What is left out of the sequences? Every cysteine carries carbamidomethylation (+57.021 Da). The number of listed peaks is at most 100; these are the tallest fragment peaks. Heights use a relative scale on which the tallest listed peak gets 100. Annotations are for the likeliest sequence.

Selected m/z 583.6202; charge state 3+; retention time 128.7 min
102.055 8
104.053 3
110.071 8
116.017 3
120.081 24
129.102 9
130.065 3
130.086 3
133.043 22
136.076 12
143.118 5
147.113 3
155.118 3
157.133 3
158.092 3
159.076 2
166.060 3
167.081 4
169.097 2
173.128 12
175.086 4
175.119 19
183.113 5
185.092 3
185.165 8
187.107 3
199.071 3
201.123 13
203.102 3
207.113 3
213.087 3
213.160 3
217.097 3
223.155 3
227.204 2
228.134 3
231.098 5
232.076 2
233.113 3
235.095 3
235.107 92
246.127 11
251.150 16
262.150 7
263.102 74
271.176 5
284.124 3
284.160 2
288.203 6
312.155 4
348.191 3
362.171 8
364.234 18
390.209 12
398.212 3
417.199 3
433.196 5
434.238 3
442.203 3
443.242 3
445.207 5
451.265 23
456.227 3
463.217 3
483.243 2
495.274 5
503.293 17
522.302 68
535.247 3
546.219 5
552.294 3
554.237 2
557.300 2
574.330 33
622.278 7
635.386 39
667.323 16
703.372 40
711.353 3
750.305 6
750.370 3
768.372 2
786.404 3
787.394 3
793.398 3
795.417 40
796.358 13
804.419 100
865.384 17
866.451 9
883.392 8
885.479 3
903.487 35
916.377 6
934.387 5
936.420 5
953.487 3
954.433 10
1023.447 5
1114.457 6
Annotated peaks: y1 = 175.119 | y2 = 288.203 | y3 = 451.265 | y4 = 522.302 | y5 = 635.386 | y6 = 795.417 | y6++ = 398.212 | y7 = 866.451 | y8 = 953.487 | b2 = 251.150 | b3 = 364.234 | b4 = 495.274 | b5 = 552.294 | b6 = 667.323 | b7 = 796.358 | b8 = 883.392 | b8++ = 442.203 | b9 = 954.433 | b10 = 1114.457 | y1-NH3 = 158.092 | y2-NH3 = 271.176 | y3-NH3 = 434.238 | b8-H2O = 865.384 | b8-H2O++ = 433.196 | b9-H2O = 936.420 | a2 = 223.155 | a7 = 768.372 | internal-IAY = 348.191 | immonium E = 102.055 | immonium M = 104.053 | immonium H = 110.071 | immonium C(cam) = 133.043 | immonium Y = 136.076
Best candidate: IHLMGDESACIAYIR
Match confidence: confident
Modified residues: only the fixed ones | Elemental formula: C75H121N21O23S2 | Monoisotopic mass: 1747.8386 Da | Error: +0.1 ppm | Share of listed intensity explained: 38% | Bond coverage: 13 of 14 | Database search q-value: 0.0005 | Protein match: Calcium/calmodulin-dependent protein kinase type II subunit alpha (CAMK2A, Q9UQM7) | Location: 419-433 | Protein's organism: Homo sapiens | Cleavage: one end was not made by the enzyme | Stretches of unproven order: I1-H2

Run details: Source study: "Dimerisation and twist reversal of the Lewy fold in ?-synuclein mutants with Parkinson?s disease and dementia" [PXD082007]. The biological material was derived from Homo sapiens. The protease used was trypsin. Peptide fragmentation: HCD.